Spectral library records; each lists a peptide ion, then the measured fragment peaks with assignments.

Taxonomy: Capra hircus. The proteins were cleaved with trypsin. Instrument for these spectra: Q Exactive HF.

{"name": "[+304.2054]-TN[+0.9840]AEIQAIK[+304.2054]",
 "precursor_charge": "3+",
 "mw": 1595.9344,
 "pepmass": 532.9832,
 "mzs": [101.07, 102.05, 110.07, 129.10, 136.08, 139.09, 141.09, 141.10, 143.11, 145.10, 147.11, 149.12, 153.11, 157.13, 159.10, 160.12, 175.12, 201.18, 203.18, 205.19, 219.19, 221.19, 223.20, 242.15, 305.21, 323.22, 373.25, 388.25, 406.26, 420.24, 451.32, 505.33, 521.28, 564.41, 565.40, 592.32, 635.44, 693.37, 721.36, 834.45],
 "intensities": [370, 201, 202, 87, 105, 88, 130, 78, 71, 134, 204, 98, 101, 76, 86, 92, 75, 328, 255, 146, 288, 226, 117, 69, 146, 74, 69, 131, 162, 613, 843, 76, 555, 228, 71, 346, 176, 140, 999, 140],
 "assignment": ["imm(Q)", "imm(E)", "", "", "", "", "", "", "", "", "", "", "", "", "", "", "", "", "", "", "", "", "", "int(IQ)", "intact tag", "", "", "", "b1", "", "y1", "", "b2", "y2", "", "b3", "y3", "a4", "b4", "b5"]}
Confidence: confident

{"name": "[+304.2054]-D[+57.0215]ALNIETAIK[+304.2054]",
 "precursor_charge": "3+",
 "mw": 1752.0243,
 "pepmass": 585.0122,
 "mzs": [102.06, 129.10, 145.10, 147.11, 157.13, 181.62, 200.14, 201.18, 203.18, 205.19, 213.09, 219.19, 221.19, 223.20, 227.10, 227.41, 228.13, 274.65, 305.21, 444.75, 450.31, 451.31, 476.26, 477.26, 547.29, 548.29, 564.40, 629.43, 633.38, 635.44, 661.38, 718.40, 736.48, 747.43, 774.42, 775.42, 860.51, 865.53, 888.51, 989.55],
 "intensities": [94, 61, 91, 85, 83, 161, 116, 164, 116, 67, 134, 160, 110, 52, 54, 55, 142, 65, 77, 70, 53, 570, 66, 525, 82, 712, 325, 110, 226, 105, 432, 58, 137, 247, 94, 999, 189, 65, 62, 67],
 "assignment": ["imm(E)", "", "", "", "", "", "int(LN-CO)", "", "", "", "", "", "", "", "", "", "int(LN)", "", "intact tag", "", "", "y1", "", "b1", "", "b2", "y2", "", "a3", "y3", "b3", "", "y4", "a4", "", "b4", "a5", "y5", "b5", ""]}
Confidence: fairly confident